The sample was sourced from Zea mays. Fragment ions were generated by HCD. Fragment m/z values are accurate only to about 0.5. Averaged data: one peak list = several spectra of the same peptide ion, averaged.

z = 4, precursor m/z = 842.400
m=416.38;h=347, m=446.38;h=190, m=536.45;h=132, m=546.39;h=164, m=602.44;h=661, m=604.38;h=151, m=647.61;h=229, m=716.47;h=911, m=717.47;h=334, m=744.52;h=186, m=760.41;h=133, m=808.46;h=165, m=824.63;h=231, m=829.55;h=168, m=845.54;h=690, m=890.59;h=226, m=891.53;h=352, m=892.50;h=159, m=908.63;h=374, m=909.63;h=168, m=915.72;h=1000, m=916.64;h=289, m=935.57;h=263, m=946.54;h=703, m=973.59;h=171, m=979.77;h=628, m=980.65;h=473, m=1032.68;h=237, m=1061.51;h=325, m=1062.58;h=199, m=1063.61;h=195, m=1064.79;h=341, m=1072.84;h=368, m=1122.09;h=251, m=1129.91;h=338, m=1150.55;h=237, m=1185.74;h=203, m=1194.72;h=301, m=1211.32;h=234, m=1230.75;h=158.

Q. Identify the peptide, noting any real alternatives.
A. KPPVNSLATAENADEPRSEGNQDTENGEQLR (99%)

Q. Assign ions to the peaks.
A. {"y3": 416.38, "b5": 536.45, "y5": 602.44, "b13²⁺": 647.61, "y6": 716.47, "y6+i": 717.47, "b15-H2O²⁺": 760.41, "y7": 845.54, "b9-H2O": 890.59, "b9": 908.63, "b9+i": 909.63, "y16²⁺": 915.72, "y8": 946.54, "b10 or y17²⁺": 979.77, "b20²⁺": 1032.68, "y9": 1061.51, "y9+i": 1062.58, "y19²⁺": 1072.84, "y20²⁺": 1129.91, "y21-H2O²⁺": 1185.74, "y21²⁺": 1194.72, "b23²⁺": 1211.32}

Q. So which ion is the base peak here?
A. The peak at m/z 915.72 belongs to y16²⁺, i.e. the last 16 residues (PRSEGNQDTENGEQLR), charge 2+.

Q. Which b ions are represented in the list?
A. b5, b9, b13, b20 and b23.

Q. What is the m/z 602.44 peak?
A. m/z 602.44 = y5; the last 5 residues (GEQLR), charge 1+.

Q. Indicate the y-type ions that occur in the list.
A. y3, y5, y6, y7, y8, y9, y16, y19, y20 and y21.